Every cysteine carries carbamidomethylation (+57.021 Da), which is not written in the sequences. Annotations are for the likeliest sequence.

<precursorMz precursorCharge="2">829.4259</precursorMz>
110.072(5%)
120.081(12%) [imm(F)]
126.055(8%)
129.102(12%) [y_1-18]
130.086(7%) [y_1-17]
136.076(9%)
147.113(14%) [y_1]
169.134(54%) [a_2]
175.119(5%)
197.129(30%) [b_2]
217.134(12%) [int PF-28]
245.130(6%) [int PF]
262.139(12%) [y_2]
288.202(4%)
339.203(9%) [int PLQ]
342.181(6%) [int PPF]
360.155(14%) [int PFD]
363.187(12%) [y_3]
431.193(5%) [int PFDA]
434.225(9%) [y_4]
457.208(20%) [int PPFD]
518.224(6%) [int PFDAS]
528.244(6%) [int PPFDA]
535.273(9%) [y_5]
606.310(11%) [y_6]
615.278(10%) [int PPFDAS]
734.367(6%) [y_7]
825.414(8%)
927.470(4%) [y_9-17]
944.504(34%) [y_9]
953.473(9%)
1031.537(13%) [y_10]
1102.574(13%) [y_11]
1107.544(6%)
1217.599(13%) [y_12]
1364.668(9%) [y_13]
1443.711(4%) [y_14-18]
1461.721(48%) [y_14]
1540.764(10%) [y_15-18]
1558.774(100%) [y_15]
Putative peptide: VPPFDASPLQATATDK
Estimated confidence: firm, 99%
Chemical formula: C74H116N18O25 | Monoisotopic mass: 1656.8359 Da | Mass error: +0.8 ppm | Backbone bonds with an ion: 14 of 15 | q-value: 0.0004 | Precursor neutral mass: 1656.837 Da

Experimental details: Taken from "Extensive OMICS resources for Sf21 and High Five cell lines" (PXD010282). Organisms in this study: Spodoptera frugiperda and Trichoplusia ni. Conditions of this sample: strain: Sf21; material: cells; extract: tryptic peptides, high pH reversed-phase prefractionated; method: MaxQuant Andromeda peak list, HCD FTMS. Protein digestion was performed with trypsin. These are deconvoluted peaks, so an ion of higher charge, the precursor included, can appear at its 1+ m/z.